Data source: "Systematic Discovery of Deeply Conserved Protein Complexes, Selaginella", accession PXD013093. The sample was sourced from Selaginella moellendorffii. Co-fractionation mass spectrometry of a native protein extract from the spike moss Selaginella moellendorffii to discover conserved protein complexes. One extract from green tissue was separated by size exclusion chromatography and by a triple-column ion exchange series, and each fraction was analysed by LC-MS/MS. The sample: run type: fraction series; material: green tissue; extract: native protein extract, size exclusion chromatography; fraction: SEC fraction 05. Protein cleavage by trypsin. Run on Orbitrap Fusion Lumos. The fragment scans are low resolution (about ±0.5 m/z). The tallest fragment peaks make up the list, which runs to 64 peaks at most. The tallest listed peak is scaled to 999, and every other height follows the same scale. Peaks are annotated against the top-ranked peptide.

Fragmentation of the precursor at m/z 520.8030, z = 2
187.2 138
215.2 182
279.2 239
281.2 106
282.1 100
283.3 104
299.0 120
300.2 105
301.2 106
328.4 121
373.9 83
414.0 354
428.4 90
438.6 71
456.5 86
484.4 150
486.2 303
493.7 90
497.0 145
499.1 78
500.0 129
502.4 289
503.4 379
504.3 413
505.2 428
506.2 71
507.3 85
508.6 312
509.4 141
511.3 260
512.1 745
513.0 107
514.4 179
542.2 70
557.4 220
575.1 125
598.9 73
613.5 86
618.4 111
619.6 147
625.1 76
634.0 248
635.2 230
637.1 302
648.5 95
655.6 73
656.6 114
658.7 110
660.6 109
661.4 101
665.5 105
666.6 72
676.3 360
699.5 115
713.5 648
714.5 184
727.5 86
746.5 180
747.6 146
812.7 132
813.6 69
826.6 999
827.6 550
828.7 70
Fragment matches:
- 428.4: y4
- 557.4: y5
- 279.2: y5++
- 656.6: y6
- 713.5: y7
- 826.6: y8
- 414.0: y8++
- 215.2: b2
- 328.4: b3
- 484.4: b5
- 613.5: b6
- 187.2: a2
- 456.5: a5
- 512.1: parent-H2O++
- 714.5: y7 M+1
- 827.6: y8 M+1
Shortlist: {"TLLGVEPSPK": 0.98}
PTMs: none | Chemical formula: C47H81N11O15 | Monoisotopic mass: 1039.5914 Da | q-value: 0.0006 | Measured neutral mass: 1039.591 Da